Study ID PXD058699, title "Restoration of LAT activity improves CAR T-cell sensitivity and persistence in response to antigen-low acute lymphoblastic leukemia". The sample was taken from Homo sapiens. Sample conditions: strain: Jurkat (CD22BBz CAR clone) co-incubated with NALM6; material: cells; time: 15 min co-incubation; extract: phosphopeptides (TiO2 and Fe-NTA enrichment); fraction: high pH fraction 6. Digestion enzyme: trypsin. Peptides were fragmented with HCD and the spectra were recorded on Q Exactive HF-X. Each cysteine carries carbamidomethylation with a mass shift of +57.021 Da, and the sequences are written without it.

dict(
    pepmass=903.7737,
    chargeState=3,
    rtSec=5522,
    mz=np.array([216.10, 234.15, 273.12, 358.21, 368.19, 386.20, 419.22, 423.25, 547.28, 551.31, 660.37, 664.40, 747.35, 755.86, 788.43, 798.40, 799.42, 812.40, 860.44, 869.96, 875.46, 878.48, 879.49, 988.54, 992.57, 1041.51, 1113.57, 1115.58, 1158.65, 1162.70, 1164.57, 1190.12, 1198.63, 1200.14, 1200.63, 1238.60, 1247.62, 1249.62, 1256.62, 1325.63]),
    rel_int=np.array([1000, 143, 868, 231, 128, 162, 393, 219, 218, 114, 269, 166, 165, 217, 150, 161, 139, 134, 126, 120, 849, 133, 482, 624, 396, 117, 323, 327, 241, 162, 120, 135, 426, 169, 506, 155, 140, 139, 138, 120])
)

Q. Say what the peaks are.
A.
216.10 → b2
273.12 → b3
875.46 → y8
988.54 → y9
1198.63 → y22-98^2
419.22 → y4
1113.57 → y20-98^2
660.37 → y6
1158.65 → y11
358.21 → a4
547.28 → y5
755.86 → b14-98^2
386.20 → b4
1238.60 → b22^2
788.43 → y7
234.15 → y2
1247.62 → y22^2
799.42 → y15-98^2
1256.62 → b11
812.40 → b15-98^2
368.19 → b4-18
1325.63 → b12-98
551.31 → y10^2

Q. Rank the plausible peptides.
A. SQGLSQLYHNQS[Phospho]QGLLSQLQGQSK [95%]

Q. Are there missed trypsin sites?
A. Count: 0.

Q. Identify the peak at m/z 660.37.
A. m/z 660.37 = y6; the last 6 residues (LQGQSK), charge 1+.

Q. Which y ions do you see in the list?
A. y2, y4, y5, y6, y7, y8, y9, y10, y11 and y22.

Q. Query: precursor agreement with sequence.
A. The theoretical value, m/z 903.7713, yields a relative error of +2.7 ppm.